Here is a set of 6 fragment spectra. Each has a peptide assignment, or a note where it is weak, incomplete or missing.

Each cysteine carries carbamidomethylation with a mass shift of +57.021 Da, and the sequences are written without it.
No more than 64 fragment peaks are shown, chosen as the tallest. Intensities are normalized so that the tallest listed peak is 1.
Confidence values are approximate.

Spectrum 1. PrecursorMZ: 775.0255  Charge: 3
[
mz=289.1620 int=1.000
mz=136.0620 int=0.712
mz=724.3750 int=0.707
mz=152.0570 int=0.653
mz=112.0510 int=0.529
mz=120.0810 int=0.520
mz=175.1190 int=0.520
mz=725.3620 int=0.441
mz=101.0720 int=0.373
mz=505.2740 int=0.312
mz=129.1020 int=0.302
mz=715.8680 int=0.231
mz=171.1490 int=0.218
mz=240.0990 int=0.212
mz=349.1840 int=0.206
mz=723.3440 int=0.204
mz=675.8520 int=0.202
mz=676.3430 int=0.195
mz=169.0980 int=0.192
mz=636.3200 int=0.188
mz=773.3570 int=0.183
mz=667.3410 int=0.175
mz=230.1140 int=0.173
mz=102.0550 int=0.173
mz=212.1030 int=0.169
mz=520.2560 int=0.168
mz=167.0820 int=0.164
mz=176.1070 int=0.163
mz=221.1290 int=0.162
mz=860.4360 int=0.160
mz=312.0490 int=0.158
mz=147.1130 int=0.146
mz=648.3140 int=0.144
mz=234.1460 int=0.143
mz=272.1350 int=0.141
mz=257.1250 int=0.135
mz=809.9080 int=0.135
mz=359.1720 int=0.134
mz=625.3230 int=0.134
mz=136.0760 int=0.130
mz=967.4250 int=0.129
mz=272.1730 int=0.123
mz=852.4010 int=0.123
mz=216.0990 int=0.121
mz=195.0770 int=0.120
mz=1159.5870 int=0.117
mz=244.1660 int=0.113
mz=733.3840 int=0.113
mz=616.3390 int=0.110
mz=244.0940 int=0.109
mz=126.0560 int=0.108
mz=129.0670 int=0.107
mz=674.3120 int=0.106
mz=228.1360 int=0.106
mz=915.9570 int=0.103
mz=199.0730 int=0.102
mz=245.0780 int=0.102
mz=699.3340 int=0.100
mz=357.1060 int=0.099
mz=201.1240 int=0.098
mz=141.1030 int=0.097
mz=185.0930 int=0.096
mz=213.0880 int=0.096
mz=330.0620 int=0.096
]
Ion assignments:
m/z 101.0720: immonium Q
m/z 120.0810: immonium F
m/z 175.1190: y1
m/z 221.1290: a2
m/z 272.1350: y2-17
m/z 289.1620: y2
m/z 349.1840: a3
m/z 359.1720: b3-18
m/z 616.3390: y5
m/z 675.8520: y12-98(2+)
m/z 724.3750: y13-98(2+)
m/z 773.3570: y13(2+)
m/z 809.9080: y15-98(2+)
m/z 860.4360: y16-98(2+)
Peptide: FTQQTGNPPPSNRNS(+79.97)LVDNR selected as M+1
Chance of being right: 55%
Close rivals: FTQQTGNPPPS(+79.97)NRNSLVDNR selected as M+1 (confidence 25%)
Same sequence; the site is what is uncertain.
Measured neutral mass: 2322.055 Da (M+1 peak)

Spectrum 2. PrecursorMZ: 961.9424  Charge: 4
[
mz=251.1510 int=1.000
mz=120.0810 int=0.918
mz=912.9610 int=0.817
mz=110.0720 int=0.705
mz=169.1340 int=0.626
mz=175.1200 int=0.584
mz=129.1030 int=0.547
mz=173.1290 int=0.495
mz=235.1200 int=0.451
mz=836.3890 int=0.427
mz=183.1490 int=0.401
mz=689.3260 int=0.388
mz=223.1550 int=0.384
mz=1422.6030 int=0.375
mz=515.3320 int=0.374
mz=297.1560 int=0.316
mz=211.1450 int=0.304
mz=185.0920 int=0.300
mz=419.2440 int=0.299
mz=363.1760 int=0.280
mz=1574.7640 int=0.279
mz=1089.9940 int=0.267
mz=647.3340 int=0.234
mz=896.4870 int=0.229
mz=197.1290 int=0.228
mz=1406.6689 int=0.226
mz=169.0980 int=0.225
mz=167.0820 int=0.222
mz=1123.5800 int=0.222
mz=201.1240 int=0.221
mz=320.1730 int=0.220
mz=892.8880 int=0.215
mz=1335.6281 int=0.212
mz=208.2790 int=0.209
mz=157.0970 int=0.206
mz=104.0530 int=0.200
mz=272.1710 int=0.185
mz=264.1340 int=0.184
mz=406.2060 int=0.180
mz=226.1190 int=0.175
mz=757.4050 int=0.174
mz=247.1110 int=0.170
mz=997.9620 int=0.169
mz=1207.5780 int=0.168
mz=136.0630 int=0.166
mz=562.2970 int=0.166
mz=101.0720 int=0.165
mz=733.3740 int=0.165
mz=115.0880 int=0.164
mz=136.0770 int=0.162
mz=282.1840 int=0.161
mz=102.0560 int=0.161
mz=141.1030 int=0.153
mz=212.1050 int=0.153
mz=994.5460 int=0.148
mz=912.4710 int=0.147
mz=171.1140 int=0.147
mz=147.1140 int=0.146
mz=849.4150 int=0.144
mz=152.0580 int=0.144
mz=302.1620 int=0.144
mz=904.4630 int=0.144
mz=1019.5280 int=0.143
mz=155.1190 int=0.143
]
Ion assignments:
m/z 101.0720: immonium Q
m/z 102.0560: immonium E
m/z 104.0530: immonium M
m/z 110.0720: immonium H
m/z 120.0810: immonium F
m/z 175.1200: y1
m/z 297.1560: b3-98
m/z 406.2060: y4
m/z 562.2970: b10-98(2+)
m/z 689.3260: y7
m/z 836.3890: y8
m/z 892.8880: y16(2+)
m/z 994.5460: b9-98
m/z 997.9620: y18(2+)
m/z 1089.9940: y20(2+)
m/z 1123.5800: b10-98
m/z 1422.6030: y13
Peptide: S(+79.97)LNVVRDEVEM(+15.99)TPVPSPLPHQPNEMDFPGEGSSR selected as M+1
Chance of being right: 90%
Monoisotopic mass: 3842.7281 Da
Explained intensity: 31%
Protein: Phospholipid-transporting ATPase (NCU07443, Q7SF11)
Measured neutral mass: 3843.740 Da (M+1 peak)

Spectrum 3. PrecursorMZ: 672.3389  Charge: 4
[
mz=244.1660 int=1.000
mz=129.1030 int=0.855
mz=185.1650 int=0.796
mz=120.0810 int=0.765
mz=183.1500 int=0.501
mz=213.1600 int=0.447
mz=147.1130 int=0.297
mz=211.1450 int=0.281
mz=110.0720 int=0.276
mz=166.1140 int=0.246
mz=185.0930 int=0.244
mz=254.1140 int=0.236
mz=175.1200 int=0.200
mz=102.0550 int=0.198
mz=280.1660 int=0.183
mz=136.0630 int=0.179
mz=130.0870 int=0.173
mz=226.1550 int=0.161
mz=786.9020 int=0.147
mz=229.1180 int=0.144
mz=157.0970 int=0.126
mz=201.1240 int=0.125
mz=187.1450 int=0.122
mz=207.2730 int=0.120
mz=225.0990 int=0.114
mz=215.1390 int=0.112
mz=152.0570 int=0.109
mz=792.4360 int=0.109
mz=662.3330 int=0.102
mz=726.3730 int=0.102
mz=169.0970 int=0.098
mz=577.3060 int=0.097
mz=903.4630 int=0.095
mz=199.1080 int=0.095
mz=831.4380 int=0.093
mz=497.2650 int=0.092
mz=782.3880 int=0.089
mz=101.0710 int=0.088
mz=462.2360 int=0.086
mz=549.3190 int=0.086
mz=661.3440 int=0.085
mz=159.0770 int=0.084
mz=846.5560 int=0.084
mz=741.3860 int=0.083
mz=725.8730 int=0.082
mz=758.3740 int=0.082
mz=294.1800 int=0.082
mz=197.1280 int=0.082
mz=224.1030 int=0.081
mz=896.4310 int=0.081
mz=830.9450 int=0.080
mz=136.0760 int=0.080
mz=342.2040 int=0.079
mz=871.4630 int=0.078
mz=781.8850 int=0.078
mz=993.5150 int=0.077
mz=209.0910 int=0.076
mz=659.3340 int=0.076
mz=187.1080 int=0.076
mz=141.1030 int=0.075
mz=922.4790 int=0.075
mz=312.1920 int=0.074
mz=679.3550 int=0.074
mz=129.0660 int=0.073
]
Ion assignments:
m/z 102.0550: immonium E
m/z 110.0720: immonium H
m/z 129.1030: y1-18
m/z 130.0870: y1-17
m/z 147.1130: y1
m/z 185.1650: a2
m/z 213.1600: b2
m/z 226.1550: y2-18
m/z 244.1660: y2
m/z 294.1800: int(PLT-18)
m/z 312.1920: int(PLT)
m/z 342.2040: b3
m/z 758.3740: y6
m/z 831.4380: y15-98(2+)
m/z 871.4630: y7
m/z 903.4630: y17-98(2+)
Peptide: IVEPLTGAGSTVS(+79.97)EAAHLINERDPK selected as M+2
Chance of being right: 55%
Close rivals: IVEPLTGAGST(+79.97)VSEAAHLINERDPK selected as M+2 (confidence 30%)
Same sequence; the site is what is uncertain.
Protein: DUF21 and CBS domain-containing protein (NCU04814, Q7S6M1)
Measured neutral mass: 2685.326 Da (M+2 peak)

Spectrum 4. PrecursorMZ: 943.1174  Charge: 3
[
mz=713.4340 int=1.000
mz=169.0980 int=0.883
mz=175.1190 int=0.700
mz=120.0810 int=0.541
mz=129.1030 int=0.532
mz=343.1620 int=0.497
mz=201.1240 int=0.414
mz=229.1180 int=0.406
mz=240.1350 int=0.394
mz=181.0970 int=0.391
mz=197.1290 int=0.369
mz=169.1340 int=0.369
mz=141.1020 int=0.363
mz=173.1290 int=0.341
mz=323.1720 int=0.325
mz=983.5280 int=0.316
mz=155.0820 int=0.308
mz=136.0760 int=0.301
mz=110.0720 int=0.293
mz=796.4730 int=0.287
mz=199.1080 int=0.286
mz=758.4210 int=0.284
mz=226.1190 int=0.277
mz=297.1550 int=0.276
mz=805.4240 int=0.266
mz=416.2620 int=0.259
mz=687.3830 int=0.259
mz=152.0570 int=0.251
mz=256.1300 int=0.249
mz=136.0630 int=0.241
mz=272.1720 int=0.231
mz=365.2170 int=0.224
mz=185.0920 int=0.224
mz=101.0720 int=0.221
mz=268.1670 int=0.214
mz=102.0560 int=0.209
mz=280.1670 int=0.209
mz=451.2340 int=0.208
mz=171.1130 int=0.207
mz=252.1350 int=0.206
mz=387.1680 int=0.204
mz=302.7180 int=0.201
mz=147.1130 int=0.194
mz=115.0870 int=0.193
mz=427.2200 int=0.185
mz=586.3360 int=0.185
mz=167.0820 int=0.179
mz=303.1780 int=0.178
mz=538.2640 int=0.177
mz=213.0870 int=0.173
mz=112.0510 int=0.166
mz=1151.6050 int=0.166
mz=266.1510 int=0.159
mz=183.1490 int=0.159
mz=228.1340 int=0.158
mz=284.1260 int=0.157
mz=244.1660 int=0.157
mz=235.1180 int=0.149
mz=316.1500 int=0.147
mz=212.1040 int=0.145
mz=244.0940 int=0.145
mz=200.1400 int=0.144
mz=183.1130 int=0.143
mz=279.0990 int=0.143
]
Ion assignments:
m/z 101.0720: immonium Q
m/z 102.0560: immonium E
m/z 136.0760: immonium Y
m/z 175.1190: y1
m/z 201.1240: a2
m/z 229.1180: b2
m/z 303.1780: y2
m/z 316.1500: int(VES)
m/z 343.1620: b3
m/z 416.2620: y3
m/z 427.2200: int(EPTV)
m/z 713.4340: y6
m/z 796.4730: y7-98
Peptide: VENIDYIEEPTVESGGSLT(+79.97)PSLIQR selected as M+1
Chance of being right: 55%
Close rivals: VENIDYIEEPTVES(+79.97)GGSLTPSLIQR selected as M+1 (confidence 10%)
Same sequence; the site is what is uncertain.
Measured neutral mass: 2826.330 Da (M+1 peak)

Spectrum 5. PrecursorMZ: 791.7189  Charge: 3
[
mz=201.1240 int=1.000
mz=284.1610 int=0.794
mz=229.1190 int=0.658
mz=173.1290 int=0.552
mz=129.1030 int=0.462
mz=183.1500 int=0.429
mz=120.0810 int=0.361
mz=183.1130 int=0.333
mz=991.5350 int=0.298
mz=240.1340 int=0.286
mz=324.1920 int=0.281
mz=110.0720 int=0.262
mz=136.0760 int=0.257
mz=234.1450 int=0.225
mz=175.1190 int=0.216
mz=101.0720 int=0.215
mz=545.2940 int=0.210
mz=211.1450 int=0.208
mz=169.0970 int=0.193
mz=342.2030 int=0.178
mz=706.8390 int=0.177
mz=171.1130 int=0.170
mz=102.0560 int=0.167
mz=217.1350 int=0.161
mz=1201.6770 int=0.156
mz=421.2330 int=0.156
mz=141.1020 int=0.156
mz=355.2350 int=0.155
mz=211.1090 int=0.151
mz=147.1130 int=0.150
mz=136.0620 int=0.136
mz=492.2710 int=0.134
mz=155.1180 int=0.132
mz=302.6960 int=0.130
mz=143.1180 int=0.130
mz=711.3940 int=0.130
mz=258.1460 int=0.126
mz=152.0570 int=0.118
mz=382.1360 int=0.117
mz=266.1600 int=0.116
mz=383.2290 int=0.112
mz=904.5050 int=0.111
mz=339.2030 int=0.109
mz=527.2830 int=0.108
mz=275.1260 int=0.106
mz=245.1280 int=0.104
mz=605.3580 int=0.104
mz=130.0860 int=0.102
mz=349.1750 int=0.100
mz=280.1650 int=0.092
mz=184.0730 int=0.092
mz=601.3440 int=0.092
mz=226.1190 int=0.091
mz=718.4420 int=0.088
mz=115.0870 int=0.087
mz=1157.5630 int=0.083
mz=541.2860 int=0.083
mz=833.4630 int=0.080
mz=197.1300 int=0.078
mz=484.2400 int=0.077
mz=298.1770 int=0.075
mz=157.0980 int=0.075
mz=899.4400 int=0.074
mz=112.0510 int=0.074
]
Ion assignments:
m/z 101.0720: immonium Q
m/z 102.0560: immonium E
m/z 110.0720: immonium H
m/z 129.1030: y1-18
m/z 130.0860: y1-17
m/z 147.1130: y1
m/z 173.1290: a2
m/z 183.1130: b2-18
m/z 201.1240: b2
m/z 280.1650: int(SPI-18)
m/z 284.1610: b3-98
m/z 298.1770: int(SPI)
m/z 342.2030: int(DIL)
m/z 382.1360: b3
m/z 383.2290: b4-98
m/z 421.2330: y3
m/z 484.2400: int(PISAD)
m/z 492.2710: y4
m/z 527.2830: b6-98
m/z 601.3440: y11(2+)
m/z 605.3580: y5
m/z 718.4420: y6
m/z 833.4630: y7
m/z 904.5050: y8
m/z 991.5350: y9
m/z 1201.6770: y11
Peptide: SLT(+79.97)VGSQEGSGSPISADILAHHK selected as M+2
Chance of being right: 40%
Close rivals: SLTVGSQEGSGS(+79.97)PISADILAHHK selected as M+2 (confidence 40%); SLTVGSQEGS(+79.97)GSPISADILAHHK selected as M+2 (confidence 10%); S(+79.97)LTVGSQEGSGSPISADILAHHK selected as M+2 (confidence 5%)
Same sequence; the site is what is uncertain.
Protein: non-specific serine/threonine protein kinase (stk-12, Q7S2I4)
Measured neutral mass: 2372.135 Da (M+2 peak)

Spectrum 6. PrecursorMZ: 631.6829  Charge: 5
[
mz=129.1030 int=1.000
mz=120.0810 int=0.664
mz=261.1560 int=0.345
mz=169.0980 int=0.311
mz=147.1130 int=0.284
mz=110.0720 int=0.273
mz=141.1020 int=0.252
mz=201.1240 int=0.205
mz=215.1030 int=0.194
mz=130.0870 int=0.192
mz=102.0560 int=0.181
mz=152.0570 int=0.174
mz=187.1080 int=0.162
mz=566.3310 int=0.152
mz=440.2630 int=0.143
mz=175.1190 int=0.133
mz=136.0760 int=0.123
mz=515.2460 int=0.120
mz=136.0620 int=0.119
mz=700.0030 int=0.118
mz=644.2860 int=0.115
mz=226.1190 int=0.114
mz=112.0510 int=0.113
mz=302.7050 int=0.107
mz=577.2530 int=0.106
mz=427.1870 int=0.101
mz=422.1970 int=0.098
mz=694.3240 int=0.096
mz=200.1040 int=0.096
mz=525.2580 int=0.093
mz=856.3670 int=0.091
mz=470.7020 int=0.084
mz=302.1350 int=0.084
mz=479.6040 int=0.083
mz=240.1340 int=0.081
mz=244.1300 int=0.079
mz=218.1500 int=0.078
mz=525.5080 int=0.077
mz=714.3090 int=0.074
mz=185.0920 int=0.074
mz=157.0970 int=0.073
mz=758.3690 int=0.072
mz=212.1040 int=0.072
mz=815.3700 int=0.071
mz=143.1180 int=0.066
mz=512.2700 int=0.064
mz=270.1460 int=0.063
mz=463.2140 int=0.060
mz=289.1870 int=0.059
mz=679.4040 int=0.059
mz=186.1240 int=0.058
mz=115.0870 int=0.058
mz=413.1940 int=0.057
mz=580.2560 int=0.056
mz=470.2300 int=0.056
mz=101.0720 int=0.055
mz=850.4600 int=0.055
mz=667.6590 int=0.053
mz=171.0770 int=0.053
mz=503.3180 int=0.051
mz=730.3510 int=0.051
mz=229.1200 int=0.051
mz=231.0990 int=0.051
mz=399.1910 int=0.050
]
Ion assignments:
m/z 102.0560: immonium E
m/z 110.0720: immonium H
m/z 129.1030: y1-18
m/z 130.0870: y1-17
m/z 147.1130: y1
m/z 185.0920: b3-18(2+)
m/z 240.1340: b2-18
m/z 244.1300: y2-17
m/z 261.1560: y2
m/z 270.1460: int(PAT)
m/z 302.1350: int(ATE)
m/z 399.1910: int(PATE)
m/z 427.1870: b4-17
m/z 463.2140: y4
m/z 515.2460: b5
m/z 577.2530: y5
m/z 580.2560: y10(2+)
m/z 644.2860: b6
m/z 667.6590: y18(3+)
m/z 700.0030: y19(3+)
m/z 714.3090: y6
m/z 758.3690: y13(2+)
m/z 815.3700: y7
Peptide: KEEGAEGSTS(+79.97)PATEALKDITNETHNSDNK selected as M+1
Chance of being right: 60%
Close rivals: KEEGAEGS(+79.97)TSPATEALKDITNETHNSDNK selected as M+1 (confidence 15%); KEEGAEGST(+79.97)SPATEALKDITNETHNSDNK selected as M+1 (confidence 10%)
Same sequence; the site is what is uncertain.
Protein: Grp1p (NCU07735, Q7S8Q6)
Measured neutral mass: 3153.378 Da (M+1 peak)

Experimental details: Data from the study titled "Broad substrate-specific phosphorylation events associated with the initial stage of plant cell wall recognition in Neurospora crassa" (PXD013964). The biological material was derived from Neurospora crassa. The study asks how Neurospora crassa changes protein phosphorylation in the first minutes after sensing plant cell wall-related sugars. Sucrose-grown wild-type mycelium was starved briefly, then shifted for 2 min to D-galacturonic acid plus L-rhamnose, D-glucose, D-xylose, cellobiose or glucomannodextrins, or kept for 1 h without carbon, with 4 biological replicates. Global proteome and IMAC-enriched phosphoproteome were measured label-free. Enzyme used for proteolysis: trypsin. MS instrument: Q Exactive.